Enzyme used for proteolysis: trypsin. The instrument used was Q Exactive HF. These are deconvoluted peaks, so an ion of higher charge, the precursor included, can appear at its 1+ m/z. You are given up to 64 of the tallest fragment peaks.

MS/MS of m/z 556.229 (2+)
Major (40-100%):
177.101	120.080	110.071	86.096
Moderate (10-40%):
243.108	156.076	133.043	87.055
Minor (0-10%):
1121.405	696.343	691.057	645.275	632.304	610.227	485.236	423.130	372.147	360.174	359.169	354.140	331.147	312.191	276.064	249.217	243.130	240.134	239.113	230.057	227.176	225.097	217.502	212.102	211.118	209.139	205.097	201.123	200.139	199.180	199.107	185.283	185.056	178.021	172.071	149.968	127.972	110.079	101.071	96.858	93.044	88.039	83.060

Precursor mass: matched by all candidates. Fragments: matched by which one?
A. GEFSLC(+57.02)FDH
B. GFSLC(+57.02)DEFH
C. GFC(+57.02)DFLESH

Option C. Per candidate, the matched b and y ions number 1 for A, 2 for B and 6 for C.

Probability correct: 99%
Fragment annotation: L/I immonium at 86.096 | D immonium at 88.039 | H immonium at 110.071 | F immonium at 120.080 | C(cam) immonium at 133.043 | y1 at 156.076 | a2 at 177.101 | b2 at 205.097 | y2-H2O at 225.097 | y2 at 243.108 | C(+57.02)D internal at 276.064 | y3-H2O at 354.140 | y3 at 372.147 | FC(+57.02)D internal at 423.130 | y4 at 485.236 | y5 at 632.304